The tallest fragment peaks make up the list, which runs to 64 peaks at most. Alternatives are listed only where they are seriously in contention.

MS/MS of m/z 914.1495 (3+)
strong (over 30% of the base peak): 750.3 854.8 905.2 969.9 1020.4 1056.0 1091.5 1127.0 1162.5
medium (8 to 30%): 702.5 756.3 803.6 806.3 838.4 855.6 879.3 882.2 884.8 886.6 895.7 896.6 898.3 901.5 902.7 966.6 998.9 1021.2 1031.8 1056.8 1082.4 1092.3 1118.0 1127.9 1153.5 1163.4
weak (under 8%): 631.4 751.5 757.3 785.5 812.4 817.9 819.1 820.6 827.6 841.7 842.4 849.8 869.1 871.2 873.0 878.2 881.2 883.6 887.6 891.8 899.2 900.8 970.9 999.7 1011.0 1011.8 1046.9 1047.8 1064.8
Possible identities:
  AFAQAAAATETPSLGSAGPSLPAKPTATR, 0.90
Modifications: none
Elemental formula: C119H194N34O40
Error: +2.7 ppm
Share of listed intensity explained: 50%
Residues the ladder does not order: A1-Q4, S13-P22, A23-R29
Ion assignments: 806.3 -> y17^2+, 854.8 -> y18^2+, 905.2 -> y19^2+, 969.9 -> y20^2+, 1020.4 -> y21^2+, 1056.0 -> y22^2+, 1091.5 -> y23^2+, 1127.0 -> y24^2+, 1162.5 -> y25^2+, 631.4 -> b7, 702.5 -> b8, 803.6 -> b9, 998.9 -> b22^2+

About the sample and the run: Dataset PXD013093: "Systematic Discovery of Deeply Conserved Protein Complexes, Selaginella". The sample material stems from Selaginella moellendorffii. Recorded for this sample: run type: fraction series; material: green tissue; extract: native protein extract, size exclusion chromatography; fraction: SEC fraction 04. Enzyme used for proteolysis: trypsin. Tandem mass spectra were obtained on Orbitrap Fusion Lumos. Fragment tolerance: 0.5 m/z.